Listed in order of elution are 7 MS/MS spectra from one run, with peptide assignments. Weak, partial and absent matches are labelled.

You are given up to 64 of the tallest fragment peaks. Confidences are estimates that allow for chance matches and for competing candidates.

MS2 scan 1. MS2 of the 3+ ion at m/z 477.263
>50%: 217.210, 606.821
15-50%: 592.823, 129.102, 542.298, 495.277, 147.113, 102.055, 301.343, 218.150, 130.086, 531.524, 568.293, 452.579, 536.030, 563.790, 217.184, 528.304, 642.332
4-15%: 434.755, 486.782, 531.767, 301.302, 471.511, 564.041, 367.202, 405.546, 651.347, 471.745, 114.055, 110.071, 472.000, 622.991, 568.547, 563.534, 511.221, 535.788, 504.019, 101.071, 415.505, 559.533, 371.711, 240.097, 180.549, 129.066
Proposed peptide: no confident match
Observed mass: 1428.767 Da

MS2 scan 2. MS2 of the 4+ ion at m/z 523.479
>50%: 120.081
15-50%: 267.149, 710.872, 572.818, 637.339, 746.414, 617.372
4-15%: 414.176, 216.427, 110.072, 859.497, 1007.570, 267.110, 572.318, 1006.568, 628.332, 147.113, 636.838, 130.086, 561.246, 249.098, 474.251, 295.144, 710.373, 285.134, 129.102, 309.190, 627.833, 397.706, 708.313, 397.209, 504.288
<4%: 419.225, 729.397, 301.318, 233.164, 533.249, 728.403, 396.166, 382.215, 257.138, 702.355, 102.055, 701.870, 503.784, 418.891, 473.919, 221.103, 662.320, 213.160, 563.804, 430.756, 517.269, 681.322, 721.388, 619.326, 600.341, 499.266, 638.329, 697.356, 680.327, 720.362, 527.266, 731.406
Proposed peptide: no reliable match
Observed mass: 2089.887 Da

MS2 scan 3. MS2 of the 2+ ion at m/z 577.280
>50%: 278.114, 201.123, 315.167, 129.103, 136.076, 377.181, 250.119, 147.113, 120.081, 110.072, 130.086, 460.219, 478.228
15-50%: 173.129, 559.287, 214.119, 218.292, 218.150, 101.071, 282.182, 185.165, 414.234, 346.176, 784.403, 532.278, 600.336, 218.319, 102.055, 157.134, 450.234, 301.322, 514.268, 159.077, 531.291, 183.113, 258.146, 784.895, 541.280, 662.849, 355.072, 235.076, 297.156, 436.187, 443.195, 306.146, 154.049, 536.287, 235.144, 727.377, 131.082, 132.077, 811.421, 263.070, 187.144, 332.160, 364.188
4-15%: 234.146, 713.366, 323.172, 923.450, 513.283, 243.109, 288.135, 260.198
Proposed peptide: unknown
Observed mass: 1152.545 Da

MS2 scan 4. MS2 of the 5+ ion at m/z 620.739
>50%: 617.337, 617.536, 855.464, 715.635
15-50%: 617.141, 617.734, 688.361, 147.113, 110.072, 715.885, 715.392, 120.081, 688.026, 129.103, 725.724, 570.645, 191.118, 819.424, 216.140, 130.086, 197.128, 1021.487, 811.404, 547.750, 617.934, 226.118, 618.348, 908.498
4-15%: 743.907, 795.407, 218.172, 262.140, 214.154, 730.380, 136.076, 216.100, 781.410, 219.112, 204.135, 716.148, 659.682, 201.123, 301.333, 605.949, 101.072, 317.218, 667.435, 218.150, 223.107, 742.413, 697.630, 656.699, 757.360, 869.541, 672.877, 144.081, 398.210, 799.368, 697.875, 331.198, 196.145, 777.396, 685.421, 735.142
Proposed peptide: QLAGRAQSLLSAGHPEGEQIIRLQGQVDK
Estimated confidence: 60%
Observed mass: 3098.659 Da
Explained peaks: {"a1": 101.072, "imm H": 110.072, "y1-H2O": 129.103, "y1-NH3": 130.086, "y1": 147.113, "a2": 214.154, "SAG internal": 216.100, "y2": 262.140, "b8-NH3++": 398.210, "y15+++": 570.645, "parent-H2O^5": 617.141, "parent-NH3^5": 617.337, "parent-NH3^5 iso1": 617.536, "parent-NH3^5 iso2": 617.734, "parent-NH3^5 iso3": 617.934, "b13-H2O++": 618.348, "y19+++": 688.026, "y19+++ iso1": 688.361, "y20+++": 725.724, "y13++": 742.413, "b8-NH3": 795.407, "y15++": 855.464, "b9-NH3": 908.498}

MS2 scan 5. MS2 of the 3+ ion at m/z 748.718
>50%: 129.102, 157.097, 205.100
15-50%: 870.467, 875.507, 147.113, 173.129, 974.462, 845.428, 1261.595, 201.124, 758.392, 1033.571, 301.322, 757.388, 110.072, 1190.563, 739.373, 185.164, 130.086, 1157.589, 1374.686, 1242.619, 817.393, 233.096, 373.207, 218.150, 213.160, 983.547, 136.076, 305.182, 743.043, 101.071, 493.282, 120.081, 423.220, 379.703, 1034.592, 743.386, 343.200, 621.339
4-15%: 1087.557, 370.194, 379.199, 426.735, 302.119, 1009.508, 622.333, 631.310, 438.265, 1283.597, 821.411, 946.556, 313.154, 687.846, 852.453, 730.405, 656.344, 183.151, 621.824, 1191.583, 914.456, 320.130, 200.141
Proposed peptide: KVDGQQTIIACIESHQFQAK
Estimated confidence: 99%
Mods: none
Explained intensity: 58%
Observed mass: 2243.132 Da
Explained peaks: {"imm Q": 101.071, "imm H": 110.072, "imm F": 120.081, "y1-H2O": 129.102, "y1-NH3": 130.086, "y1": 147.113, "y2-H2O": 200.141, "y2-NH3": 201.124, "y2": 218.150, "b3": 343.200, "b7-H2O++": 370.194, "b7++": 379.199, "y6++": 379.703, "y7++": 423.220, "b8-H2O++": 426.735, "y4": 493.282, "y5": 621.339, "y11++": 631.310, "b6": 656.344, "y12++": 687.846, "b7-H2O": 739.373, "parent-NH3+++": 743.043, "b7": 757.388, "y6": 758.392, "y7": 845.428, "b8-H2O": 852.453, "b8": 870.467, "y16-NH3++": 914.456, "y8": 974.462, "b9": 983.547, "y9": 1087.557, "b11": 1157.589, "y10": 1190.563, "y11": 1261.595, "y12": 1374.686}

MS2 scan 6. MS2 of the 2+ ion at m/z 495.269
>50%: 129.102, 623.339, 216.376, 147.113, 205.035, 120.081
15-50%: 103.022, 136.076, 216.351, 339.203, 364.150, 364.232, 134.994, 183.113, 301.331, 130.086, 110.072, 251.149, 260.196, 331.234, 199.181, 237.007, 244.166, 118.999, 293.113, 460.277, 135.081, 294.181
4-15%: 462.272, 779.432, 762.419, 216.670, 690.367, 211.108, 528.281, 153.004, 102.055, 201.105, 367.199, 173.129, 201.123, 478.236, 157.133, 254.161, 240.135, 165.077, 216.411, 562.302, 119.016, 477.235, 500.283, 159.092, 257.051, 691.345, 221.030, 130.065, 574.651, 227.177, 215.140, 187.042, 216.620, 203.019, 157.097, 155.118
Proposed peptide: no reliable match
Observed mass: 988.523 Da

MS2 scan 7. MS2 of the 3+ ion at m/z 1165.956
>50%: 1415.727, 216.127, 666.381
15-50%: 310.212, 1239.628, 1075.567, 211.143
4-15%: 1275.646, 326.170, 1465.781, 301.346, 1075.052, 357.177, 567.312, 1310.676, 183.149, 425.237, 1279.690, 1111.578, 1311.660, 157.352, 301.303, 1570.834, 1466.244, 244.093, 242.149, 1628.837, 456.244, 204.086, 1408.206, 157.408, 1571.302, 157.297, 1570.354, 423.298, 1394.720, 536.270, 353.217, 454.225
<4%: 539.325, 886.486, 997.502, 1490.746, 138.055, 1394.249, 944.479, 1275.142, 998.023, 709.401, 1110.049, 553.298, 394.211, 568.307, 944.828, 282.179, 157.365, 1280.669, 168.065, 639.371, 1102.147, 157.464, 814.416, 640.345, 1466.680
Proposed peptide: LQDPLVPIAAPTMPPSGPQPNLETPPQPPPRSR
Estimated confidence: 90%
Mods: none
Explained intensity: 47%
Observed mass: 3494.846 Da
Explained peaks: {"b2": 242.149, "PIA internal": 282.179, "PLV internal": 310.212, "DPL internal": 326.170, "PIAA internal": 353.217, "b3": 357.177, "LVPI internal": 423.298, "DPLV internal": 425.237, "b4": 454.225, "b5": 567.312, "b6": 666.381, "y6": 709.401, "y20++": 1075.052, "y23++": 1239.628, "y24++": 1275.142, "y25++": 1310.676, "y27++": 1415.727, "y30++": 1570.354}

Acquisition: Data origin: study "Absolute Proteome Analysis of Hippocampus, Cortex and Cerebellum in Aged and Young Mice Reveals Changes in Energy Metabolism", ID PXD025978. The sample was prepared from Mus musculus. Conditions of this sample: strain: C57BL/10J; extract: SDS lysate, MED FASP LysC and trypsin digest. The proteins had been digested by trypsin. Recorded with HCD fragmentation (instrument: Q Exactive HF).